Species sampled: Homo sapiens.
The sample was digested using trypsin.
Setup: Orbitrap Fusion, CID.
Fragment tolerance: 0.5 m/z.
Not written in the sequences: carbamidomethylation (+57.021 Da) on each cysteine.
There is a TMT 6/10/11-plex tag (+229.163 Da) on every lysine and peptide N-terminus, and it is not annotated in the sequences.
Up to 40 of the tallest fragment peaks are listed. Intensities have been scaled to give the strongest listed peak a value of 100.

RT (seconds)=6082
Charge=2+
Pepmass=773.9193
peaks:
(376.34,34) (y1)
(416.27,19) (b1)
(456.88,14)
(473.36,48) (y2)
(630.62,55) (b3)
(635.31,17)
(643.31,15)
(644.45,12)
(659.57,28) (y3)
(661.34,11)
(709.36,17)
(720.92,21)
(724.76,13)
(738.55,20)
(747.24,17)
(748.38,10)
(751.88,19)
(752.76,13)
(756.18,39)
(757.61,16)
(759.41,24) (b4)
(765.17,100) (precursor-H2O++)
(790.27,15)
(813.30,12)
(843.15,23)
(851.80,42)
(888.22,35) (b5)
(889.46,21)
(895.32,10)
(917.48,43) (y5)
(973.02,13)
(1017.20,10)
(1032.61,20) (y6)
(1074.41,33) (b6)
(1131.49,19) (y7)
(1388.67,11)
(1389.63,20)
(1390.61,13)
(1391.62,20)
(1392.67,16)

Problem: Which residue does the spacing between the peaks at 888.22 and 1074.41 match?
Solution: Here the gap is 186.19, a match for tryptophan (W) with its residue mass of 186.08.

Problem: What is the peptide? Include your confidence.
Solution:
* WVDEEWPK: firm

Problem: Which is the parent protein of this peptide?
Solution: Ectodysplasin-A receptor-associated adapter protein (EDARADD, Q8WWZ3), residues 198 to 205.

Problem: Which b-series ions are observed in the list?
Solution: b1, b3, b4, b5 and b6.

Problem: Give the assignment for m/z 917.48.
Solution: m/z 917.48: y5, the last 5 residues (EEWPK), charge 1+.

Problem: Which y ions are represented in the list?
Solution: y1, y2, y3, y5, y6 and y7.